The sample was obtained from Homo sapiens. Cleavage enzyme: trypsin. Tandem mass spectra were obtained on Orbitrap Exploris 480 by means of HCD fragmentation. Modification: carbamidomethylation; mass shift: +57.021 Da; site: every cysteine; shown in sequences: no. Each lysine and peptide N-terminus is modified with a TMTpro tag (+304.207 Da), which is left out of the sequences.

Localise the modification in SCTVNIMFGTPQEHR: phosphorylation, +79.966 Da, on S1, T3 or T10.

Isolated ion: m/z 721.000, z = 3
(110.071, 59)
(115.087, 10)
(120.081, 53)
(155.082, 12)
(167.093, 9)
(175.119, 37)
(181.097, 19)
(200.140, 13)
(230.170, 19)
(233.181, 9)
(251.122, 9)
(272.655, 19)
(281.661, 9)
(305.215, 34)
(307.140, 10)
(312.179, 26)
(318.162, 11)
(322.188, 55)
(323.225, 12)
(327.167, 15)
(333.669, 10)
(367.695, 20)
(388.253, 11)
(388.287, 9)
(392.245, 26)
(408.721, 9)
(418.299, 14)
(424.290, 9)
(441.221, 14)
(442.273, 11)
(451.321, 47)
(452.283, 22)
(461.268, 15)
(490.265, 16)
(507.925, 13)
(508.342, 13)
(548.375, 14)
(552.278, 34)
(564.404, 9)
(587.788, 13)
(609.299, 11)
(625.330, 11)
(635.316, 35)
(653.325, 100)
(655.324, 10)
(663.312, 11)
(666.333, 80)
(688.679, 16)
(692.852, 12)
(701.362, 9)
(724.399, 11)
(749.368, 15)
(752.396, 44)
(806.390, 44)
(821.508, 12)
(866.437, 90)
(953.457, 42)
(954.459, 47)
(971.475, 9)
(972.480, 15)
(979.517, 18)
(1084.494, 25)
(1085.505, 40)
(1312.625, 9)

The site turns out to be T10: SCTVNIMFGT(+79.97)PQEHR. The evidence from b3 at 653.325, b4 at 752.396 and b5 at 866.437 fits T10 and not T3. b3 at 653.325, b4 at 752.396 and b5 at 866.437 can be explained by T10 but not by S1.

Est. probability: 99%
Fragment assignments: 175.119 = y1 | 312.179 = y2 | 441.221 = y3 | 666.333 = y5 | 333.669 = y5 2+ | 392.245 = b1 | 552.278 = b2 | 653.325 = b3 | 752.396 = b4 | 866.437 = b5 | 979.517 = b6 | 749.368 = y6-H3PO4 | 806.390 = y7-H3PO4 | 953.457 = y8-H3PO4 | 1084.494 = y9-H3PO4 | 635.316 = b3-H2O | 625.330 = a3 | 724.399 = a4 | 110.071 = Imm-H | 120.081 = Imm-F | 305.215 = cleaved tag | 954.459 = y8-H3PO4 M+1